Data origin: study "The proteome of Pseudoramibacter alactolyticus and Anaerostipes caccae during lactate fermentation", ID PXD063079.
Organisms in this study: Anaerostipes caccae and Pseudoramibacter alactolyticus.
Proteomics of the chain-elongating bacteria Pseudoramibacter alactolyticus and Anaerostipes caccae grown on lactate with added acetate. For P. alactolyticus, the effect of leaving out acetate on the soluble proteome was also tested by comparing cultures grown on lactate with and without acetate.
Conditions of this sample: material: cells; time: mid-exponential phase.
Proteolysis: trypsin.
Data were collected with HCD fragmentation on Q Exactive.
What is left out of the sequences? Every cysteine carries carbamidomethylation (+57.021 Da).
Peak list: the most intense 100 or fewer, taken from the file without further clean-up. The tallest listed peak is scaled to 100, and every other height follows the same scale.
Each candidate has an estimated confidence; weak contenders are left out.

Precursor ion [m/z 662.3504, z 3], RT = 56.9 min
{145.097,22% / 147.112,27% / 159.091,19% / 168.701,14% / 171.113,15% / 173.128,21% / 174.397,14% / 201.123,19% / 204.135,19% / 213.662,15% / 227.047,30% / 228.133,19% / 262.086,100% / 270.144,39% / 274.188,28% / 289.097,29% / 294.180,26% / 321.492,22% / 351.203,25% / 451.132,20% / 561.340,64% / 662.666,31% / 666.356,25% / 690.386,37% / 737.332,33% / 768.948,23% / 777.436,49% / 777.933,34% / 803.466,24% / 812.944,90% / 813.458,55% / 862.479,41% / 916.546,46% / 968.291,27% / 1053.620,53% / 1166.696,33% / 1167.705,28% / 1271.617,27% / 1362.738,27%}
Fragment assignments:
y1 147.11
y2 294.18
y3 351.20
y5 561.34
y6 690.39
y7 803.47
y8 916.55
y9 1053.62
y10 1166.70
y14 2+ 777.44
y15 2+ 812.94
y16 2+ 862.48
b2 262.09
internal VA 171.11
internal GAV 228.13
internal ACG 289.10
y14 2+ 13C 777.93
y10 13C 1167.71
Sequences that fit:
* TCVACGAVLHLIEPLGFK	0.99
Modifications: only the fixed ones; Chemical formula: C89H145N23O24S2; Calculated monoisotopic mass: 1984.0274 Da; Matched intensity: 58%; Backbone bonds with an ion: 12 of 17; Species: Anaerostipes caccae; Measured neutral mass: 1984.029 Da; Residues whose order the peaks leave open: T1-C2, C5-V8, P14-L15